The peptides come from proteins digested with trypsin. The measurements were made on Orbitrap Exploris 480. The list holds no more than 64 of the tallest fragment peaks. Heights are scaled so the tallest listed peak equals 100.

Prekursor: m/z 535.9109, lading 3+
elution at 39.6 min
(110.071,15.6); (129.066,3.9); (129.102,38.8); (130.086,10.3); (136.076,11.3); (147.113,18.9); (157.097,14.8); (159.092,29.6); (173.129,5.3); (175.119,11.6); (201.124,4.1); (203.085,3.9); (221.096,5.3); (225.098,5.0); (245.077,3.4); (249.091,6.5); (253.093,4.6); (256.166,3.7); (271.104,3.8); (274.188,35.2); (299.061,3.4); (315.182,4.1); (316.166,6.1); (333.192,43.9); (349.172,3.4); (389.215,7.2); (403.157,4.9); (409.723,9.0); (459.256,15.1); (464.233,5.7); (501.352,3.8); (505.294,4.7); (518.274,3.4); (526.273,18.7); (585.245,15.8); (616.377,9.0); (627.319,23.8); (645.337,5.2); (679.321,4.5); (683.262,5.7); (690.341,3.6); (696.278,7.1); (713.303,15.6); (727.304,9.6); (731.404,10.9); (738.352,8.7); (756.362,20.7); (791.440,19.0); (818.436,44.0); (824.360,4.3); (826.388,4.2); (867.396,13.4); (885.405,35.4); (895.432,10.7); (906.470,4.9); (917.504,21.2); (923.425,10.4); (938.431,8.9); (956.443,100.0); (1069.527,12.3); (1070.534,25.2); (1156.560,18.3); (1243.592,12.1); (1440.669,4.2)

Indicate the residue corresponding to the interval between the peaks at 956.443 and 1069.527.
They sit 113.084 apart, and that matches leucine or isoleucine (L/I) (residue mass 113.084).

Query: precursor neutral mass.
Using (m/z − 1.00728) × 3, the mass is 1604.711 Da.

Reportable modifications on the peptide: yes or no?
Yes. What should be reported: oxidation on M1.

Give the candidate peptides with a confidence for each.
1. M(+15.99)TNSSIAEETHDVR - 99%

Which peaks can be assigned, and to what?
956.44 -> y8+; 885.41 -> y7+; 274.19 -> y2+; 627.32 -> y5+; 756.36 -> y6+; 526.27 -> y4+; 1156.56 -> y10+; 110.07 -> imm(H); 867.40 -> y7-H2O+; 1069.53 -> y9+; 1243.59 -> y11+; 175.12 -> y1+; 938.43 -> y8-H2O+; 738.35 -> y6-H2O+; 389.22 -> y3+; 249.09 -> b2+; 173.13 -> SI-CO internal; 221.10 -> a2+; 225.10 -> HD-CO internal; 253.09 -> HD internal; 679.32 -> y12++; 1440.67 -> y13-H2O+; 201.12 -> SI internal

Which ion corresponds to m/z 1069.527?
The peak at m/z 1069.527 belongs to y9+, i.e. the last 9 residues (IAEETHDVR), charge 1+.

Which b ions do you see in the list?
b2.

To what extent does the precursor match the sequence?
The deviation from the calculated m/z of 535.9106 is +0.5 ppm.

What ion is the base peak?
m/z 956.443 is due to y8+, that is, the last 8 residues (AEETHDVR), charge 1+.